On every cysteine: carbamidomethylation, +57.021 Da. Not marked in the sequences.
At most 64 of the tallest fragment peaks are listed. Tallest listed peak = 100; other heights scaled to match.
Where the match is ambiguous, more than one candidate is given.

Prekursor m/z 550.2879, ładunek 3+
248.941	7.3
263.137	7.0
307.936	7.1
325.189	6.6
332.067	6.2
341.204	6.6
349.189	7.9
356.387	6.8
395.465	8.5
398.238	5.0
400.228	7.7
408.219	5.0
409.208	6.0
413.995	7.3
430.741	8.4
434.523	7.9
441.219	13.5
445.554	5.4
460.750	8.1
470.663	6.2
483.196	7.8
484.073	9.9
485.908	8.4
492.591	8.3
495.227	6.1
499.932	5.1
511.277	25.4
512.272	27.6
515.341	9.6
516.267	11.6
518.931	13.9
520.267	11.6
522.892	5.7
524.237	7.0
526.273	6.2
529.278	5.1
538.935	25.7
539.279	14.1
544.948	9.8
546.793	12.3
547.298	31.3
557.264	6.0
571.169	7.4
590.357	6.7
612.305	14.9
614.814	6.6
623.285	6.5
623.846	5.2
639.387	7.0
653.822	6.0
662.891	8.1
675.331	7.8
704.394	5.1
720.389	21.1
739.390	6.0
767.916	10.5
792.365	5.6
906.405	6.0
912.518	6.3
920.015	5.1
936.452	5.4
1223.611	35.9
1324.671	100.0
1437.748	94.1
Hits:
1. NPLTMAYDVEAIRR (0.99)
Modifications: none; Elemental formula: C71H117N21O22S; Calculated monoisotopic mass: 1647.8403 Da; Backbone bonds with an ion: 8 of 13; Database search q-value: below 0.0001; From protein: Cysteine desulfurase (BruAb1_0943, Q57DH7); Protein positions: 5-18; Species: Brucella abortus; Observed mass: 1647.842 Da; Order not shown by the fragments: Y7-D8, V9-E10, A11-R14
Interpreted peaks: 325.189 b3+, 408.219 b4-H2O+, 409.208 b4-NH3+, 511.277 y8++, 512.272 y13+++, 515.341 y4+, 546.793 y9++, 612.305 y10++, 653.822 y11-H2O++, 767.916 y13++, 906.405 b8+, 1223.611 y10+, 1324.671 y11+, 1437.748 y12+

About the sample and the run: The sample comes from Brucella abortus. Recorded for this sample: material: cell lysate; extract: Strep-tag affinity pull-down of MpcA (MagStrep XT beads). Enzyme: trypsin. Run on timsTOF Pro.